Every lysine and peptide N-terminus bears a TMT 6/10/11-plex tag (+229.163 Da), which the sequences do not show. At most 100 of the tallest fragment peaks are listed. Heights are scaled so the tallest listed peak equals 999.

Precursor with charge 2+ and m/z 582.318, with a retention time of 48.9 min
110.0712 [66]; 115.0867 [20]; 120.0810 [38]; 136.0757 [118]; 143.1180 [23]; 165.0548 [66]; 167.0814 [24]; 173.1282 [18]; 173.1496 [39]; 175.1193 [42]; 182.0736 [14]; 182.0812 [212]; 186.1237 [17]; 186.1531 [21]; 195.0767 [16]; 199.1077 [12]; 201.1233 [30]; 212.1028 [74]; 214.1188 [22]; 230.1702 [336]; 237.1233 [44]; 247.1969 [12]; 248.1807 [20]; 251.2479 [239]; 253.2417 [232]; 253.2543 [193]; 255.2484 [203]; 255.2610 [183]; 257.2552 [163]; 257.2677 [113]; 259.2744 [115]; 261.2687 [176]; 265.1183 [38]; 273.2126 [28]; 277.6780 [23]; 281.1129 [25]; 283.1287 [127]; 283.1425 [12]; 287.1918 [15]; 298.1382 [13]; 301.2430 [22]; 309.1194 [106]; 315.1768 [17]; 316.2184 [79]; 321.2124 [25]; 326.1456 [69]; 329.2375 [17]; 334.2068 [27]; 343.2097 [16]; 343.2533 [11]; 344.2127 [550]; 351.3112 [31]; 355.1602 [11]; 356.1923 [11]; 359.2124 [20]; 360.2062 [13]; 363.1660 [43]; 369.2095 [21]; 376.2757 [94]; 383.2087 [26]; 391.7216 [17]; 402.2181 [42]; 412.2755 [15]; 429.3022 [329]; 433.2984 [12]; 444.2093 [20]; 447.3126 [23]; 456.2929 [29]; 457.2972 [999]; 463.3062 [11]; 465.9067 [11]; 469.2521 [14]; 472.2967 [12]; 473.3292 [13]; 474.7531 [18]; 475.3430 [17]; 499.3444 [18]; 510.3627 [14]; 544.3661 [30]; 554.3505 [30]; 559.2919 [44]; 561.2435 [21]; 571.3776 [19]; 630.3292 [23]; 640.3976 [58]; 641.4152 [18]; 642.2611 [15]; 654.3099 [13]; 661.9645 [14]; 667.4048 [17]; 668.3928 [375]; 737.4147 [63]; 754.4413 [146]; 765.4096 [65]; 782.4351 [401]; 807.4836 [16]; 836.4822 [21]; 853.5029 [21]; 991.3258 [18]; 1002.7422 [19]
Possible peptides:
- NLPNNVTY - 99%
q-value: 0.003
Protein: Cytoplasmic 60S subunit biogenesis factor REI1 1 (KIW84_060892, A0A9D5A5X3)
Protein's organism: Pisum sativum
Order not fixed by the main ion series: none
Peak assignments:
- y1, 182.0812
- y2, 283.1287
- b1, 344.2127
- b2, 457.2972
- b3, 554.3505
- b4, 668.3928
- b5, 782.4351
- y2-H2O, 265.1183
- b5-NH3, 765.4096
- a1, 316.2184
- a2, 429.3022
- a4, 640.3976
- a5, 754.4413
- int(VT-CO), 173.1282
- int(NV-CO), 186.1237
- int(VT), 201.1233
- int(PN), 212.1028
- int(NV), 214.1188
- int(PNN), 326.1456
- immonium Y, 136.0757
- intact tag, 230.1702

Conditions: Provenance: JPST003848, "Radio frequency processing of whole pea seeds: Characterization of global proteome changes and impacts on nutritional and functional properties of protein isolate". The sample analysed here came from Lathyrus oleraceus subsp. oleraceus. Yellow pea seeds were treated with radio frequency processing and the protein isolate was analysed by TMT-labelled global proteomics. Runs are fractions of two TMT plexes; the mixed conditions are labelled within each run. Conditions of this sample: material: seed protein isolate. Digestion protease: trypsin. Note that the instrument was Q Exactive.